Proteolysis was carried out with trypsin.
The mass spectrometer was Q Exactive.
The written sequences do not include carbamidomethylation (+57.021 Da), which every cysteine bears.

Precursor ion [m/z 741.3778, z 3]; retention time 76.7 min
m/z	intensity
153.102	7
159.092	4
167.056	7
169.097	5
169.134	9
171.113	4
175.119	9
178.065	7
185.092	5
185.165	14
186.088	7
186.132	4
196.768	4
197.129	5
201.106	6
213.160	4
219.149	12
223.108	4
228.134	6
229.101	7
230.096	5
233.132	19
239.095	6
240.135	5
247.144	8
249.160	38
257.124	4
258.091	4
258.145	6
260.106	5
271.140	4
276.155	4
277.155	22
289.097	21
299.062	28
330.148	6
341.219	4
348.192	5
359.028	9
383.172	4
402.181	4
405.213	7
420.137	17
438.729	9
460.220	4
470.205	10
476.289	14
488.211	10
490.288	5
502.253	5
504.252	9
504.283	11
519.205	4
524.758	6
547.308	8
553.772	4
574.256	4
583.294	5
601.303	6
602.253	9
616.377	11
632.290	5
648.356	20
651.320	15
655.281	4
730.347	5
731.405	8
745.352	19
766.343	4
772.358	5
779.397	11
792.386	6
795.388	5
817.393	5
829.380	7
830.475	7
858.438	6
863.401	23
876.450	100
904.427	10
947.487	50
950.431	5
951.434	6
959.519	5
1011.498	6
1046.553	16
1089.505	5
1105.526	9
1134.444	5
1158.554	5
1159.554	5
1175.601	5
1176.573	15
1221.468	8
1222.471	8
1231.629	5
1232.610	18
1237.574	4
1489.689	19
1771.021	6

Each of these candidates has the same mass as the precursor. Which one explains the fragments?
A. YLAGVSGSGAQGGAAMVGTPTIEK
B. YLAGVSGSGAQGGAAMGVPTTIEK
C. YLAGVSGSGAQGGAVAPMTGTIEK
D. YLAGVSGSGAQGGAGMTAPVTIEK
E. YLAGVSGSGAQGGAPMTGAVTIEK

C, i.e. YLAGVSGSGAQGGAVAPMTGTIEK. b and y ions matched: 11 for A, 11 for B, 17 for C, 11 for D and 11 for E.

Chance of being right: 0.99
Peak labels: 876.450 [y8] | 947.487 [y9] | 249.160 [a2] | 277.155 [b2] | 648.356 [y6] | 1046.553 [y10] | 1176.573 [b14] | 476.289 [a5] | 504.283 [b5] | 779.397 [y7] | 1105.526 [b13] | 438.729 [y8(2+)] | 547.308 [y5] | 186.088 [GGA internal] | 405.213 [b4] | 792.386 [b9] | 601.303 [PMTGTI internal] | 228.134 [AGV internal] | 330.148 [PMT internal] | 258.145 [y2-H2O] | 858.438 [y8-H2O] | 1159.554 [b14-H2O isotope] | 490.288 [y4] | 348.192 [b3] | 1158.554 [b14-H2O] | 1231.629 [y13] | 276.155 [y2] | 257.124 [GAQ internal] | 341.219 [LAGV internal]